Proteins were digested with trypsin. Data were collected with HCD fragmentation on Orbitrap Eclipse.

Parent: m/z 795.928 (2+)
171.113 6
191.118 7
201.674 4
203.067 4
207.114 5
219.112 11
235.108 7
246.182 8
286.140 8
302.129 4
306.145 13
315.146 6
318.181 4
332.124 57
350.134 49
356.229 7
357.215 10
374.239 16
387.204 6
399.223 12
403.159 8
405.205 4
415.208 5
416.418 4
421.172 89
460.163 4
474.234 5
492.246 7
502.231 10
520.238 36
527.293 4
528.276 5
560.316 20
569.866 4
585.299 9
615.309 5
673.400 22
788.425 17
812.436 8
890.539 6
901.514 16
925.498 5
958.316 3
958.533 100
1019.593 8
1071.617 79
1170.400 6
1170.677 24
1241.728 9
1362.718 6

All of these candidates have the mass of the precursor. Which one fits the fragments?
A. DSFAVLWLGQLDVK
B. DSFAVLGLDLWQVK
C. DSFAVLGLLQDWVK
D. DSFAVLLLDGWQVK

B, peptide DSFAVLGLDLWQVK. Match counts for b and y ions: 9 for A, 14 for B, 11 for C and 11 for D.

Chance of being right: 0.99
Fragment assignments: {"y8": 958.533, "b4": 421.172, "y9": 1071.617, "b3-H2O": 332.124, "b3": 350.134, "b5": 520.238, "y10": 1170.677, "y5": 673.400, "y4": 560.316, "y6": 788.425, "y3": 374.239, "y7": 901.514, "SFA internal": 306.145, "LGLD internal": 399.223, "FA internal": 219.112, "y3-NH3": 357.215, "b5-H2O": 502.231, "y11": 1241.728, "GLD internal": 286.140, "b4-H2O": 403.159, "y2": 246.182, "SF internal": 235.108, "a5": 492.246, "y3-H2O": 356.229, "FA-CO internal": 191.118, "AV internal": 171.113, "WQ internal": 315.146, "b6-H2O": 615.309, "SF-CO internal": 207.114, "LDLW internal": 528.276, "b2": 203.067, "FAV internal": 318.181, "LWQV internal": 527.293}